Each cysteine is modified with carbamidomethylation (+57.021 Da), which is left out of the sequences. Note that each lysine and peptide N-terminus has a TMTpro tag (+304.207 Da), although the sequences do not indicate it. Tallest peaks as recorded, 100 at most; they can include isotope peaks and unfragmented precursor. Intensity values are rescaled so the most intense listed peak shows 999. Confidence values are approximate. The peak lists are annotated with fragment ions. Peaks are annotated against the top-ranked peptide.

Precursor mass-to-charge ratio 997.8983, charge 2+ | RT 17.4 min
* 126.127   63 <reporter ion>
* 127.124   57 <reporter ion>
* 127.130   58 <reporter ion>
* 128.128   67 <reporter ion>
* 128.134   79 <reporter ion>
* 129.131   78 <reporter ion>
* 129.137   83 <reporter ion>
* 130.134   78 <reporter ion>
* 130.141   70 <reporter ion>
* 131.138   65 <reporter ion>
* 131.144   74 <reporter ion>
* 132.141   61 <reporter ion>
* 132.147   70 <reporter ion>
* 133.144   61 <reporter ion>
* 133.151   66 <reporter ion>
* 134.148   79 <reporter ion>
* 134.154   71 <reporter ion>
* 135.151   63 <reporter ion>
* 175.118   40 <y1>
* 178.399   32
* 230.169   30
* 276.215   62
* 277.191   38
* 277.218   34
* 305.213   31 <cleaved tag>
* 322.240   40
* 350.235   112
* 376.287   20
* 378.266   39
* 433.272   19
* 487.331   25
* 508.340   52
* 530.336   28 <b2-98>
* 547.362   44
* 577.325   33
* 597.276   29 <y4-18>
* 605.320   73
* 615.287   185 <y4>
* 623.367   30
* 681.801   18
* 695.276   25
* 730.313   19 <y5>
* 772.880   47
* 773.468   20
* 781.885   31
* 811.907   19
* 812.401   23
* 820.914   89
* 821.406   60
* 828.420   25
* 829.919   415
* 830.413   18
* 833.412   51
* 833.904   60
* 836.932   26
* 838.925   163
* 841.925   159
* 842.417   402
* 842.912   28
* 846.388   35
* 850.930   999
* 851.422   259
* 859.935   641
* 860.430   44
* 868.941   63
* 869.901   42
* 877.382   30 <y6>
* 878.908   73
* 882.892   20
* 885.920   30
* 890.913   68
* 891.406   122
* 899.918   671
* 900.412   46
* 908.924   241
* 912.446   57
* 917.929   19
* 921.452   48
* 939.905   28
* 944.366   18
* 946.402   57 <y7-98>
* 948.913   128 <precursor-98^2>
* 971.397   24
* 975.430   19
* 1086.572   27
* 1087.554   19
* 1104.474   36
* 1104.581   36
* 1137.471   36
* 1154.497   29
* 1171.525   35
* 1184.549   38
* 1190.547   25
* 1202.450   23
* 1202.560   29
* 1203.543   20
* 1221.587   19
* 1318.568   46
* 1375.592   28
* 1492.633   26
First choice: S(ph)RS(ph)RS(ph)FDYNYR
Assignment confidence: 0.90
Share of listed intensity explained: 22%; Backbone bonds with an ion: 4 of 10; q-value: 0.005; Organism: Homo sapiens

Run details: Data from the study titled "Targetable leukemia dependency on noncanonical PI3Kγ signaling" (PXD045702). The sample derives from Homo sapiens. Sample conditions: extract: phosphopeptide enrichment (Fe-NTA). Protease for the digest: trypsin. The mass spectrometer used was Orbitrap Fusion Lumos, with HCD as the fragmentation method.